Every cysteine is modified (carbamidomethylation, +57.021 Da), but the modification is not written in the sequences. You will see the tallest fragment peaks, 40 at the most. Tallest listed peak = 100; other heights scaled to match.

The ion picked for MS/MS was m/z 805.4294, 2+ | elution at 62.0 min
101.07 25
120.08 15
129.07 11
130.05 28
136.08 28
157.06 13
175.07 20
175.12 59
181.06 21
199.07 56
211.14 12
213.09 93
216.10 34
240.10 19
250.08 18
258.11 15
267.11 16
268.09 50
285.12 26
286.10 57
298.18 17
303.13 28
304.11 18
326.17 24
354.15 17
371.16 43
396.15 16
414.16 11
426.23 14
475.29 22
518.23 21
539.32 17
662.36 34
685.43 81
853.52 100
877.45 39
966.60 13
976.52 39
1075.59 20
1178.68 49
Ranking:
- [Acetyl]-SSSQPDIPAPLTNLK (0.99)
Elemental formula: C70H116N18O25 | Calculated monoisotopic mass: 1608.8359 Da | Error: +5.2 ppm | Bond coverage: 7 of 14 | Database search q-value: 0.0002 | From protein: aldehyde dehydrogenase (NAD(+)) (ALDH1A1, A0A3Q2HFL4) | Organism: Equus caballus | Precursor neutral mass: 1608.844 Da | Residues whose order the peaks leave open: P5-D6, P8-A9, P10-L11, T12-K15
Peak assignments: 101.07 [imm(Q)] | 130.05 [b1] | 199.07 [b2-H2O] | 285.12 [int(SSQ-H2O)] | 286.10 [b3-H2O] | 303.13 [int(SSQ)] | 304.11 [b3] | 326.17 [int(PDI)] | 414.16 [b4-H2O] | 426.23 [int(PLTN)] | 475.29 [y4] | 539.32 [int(PLTNL)] | 685.43 [y6] | 853.52 [y8] | 966.60 [y9] | 1178.68 [y11]

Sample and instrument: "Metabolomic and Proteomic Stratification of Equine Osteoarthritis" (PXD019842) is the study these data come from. Sample organism: Equus caballus. Sample details: material: synovial fluid; extract: ProteoMiner depleted. Peptides were produced with trypsin as the protease. Instrument of acquisition: Q Exactive.